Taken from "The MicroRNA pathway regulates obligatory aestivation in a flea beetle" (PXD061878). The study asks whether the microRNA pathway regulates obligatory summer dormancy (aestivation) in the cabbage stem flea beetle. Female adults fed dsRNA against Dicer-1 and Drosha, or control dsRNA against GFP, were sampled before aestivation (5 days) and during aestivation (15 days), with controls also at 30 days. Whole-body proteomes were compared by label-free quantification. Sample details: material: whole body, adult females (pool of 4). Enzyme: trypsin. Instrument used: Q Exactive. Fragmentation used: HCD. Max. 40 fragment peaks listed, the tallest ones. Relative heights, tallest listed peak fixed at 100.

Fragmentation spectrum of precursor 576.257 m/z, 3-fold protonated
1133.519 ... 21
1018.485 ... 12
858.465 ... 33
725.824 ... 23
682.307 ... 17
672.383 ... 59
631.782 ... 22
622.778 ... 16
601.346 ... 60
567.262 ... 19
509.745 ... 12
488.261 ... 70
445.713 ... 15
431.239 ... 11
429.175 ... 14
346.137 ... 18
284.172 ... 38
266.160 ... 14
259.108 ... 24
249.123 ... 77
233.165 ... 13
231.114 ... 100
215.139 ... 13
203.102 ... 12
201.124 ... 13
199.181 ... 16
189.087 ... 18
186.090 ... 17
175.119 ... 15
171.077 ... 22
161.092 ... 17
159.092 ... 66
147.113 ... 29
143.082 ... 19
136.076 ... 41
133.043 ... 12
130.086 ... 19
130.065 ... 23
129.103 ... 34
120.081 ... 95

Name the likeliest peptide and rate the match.
EFSTEDC(cam)WALGFHK (confident)

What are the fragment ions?
120.081 (immonium F), 249.123 (a2), 488.261 (y4), 159.092 (immonium W), 601.346 (y5), 672.383 (y6), 284.172 (y2), 129.103 (y1-H2O), 858.465 (y7), 147.113 (y1), 259.108 (b2-H2O), 725.824 (y12 2+), 171.077 (int(ST-H2O)), 631.782 (y10 2+), 1133.519 (y9), 567.262 (y9 2+), 130.086 (y1-NH3), 346.137 (b3-H2O), 189.087 (int(ST)), 161.092 (int(ST-CO)), 682.307 (y11 2+), 622.778 (y10-H2O 2+), 266.160 (y2-H2O), 1018.485 (y8), 133.043 (immonium C(cam)), 509.745 (y8 2+), 431.239 (y3)